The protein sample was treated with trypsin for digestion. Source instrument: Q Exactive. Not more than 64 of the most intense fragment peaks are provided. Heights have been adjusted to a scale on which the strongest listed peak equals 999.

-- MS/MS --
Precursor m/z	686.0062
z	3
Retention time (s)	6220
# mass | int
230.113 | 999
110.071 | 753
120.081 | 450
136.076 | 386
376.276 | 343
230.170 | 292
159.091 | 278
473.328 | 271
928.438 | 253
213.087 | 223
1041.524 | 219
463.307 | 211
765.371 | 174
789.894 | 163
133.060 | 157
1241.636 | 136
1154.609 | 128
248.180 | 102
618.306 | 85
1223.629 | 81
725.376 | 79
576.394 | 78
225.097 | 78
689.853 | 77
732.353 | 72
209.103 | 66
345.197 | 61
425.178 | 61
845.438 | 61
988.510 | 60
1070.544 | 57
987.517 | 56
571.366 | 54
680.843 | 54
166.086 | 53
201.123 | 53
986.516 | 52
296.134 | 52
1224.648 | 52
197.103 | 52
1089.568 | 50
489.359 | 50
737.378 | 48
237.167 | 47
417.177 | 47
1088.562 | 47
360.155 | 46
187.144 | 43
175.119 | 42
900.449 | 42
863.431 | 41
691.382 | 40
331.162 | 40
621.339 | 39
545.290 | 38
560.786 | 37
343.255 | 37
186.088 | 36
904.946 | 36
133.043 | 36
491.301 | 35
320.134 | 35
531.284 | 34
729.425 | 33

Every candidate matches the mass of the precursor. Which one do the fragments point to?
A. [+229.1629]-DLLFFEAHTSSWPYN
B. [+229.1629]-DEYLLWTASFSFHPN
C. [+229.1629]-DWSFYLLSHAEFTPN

The answer is C.

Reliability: very strong, 99%
Marked peaks: y2 at 230.11 | immonium H at 110.07 | immonium F at 120.08 | immonium Y at 136.08 | whole tag at 230.17 | immonium W at 159.09 | b5 at 928.44 | y2-NH3 at 213.09 | b6 at 1041.52 | b4 at 765.37 | b11 2+ at 789.89 | y1 at 133.06 | b8 at 1241.64 | b7 at 1154.61 | b3 at 618.31 | b8-H2O at 1223.63 | b10 2+ at 725.38 | internal SH at 225.10 | b9 2+ at 689.85 | internal HA at 209.10 | b1 at 345.20 | internal SHAE at 425.18 | b9-H2O 2+ at 680.84 | internal LS at 201.12 | internal SHA at 296.13 | internal SH-CO at 197.10 | a4 at 737.38 | a5 at 900.45 | b12 2+ at 863.43 | y3 at 331.16 | b13-H2O 2+ at 904.95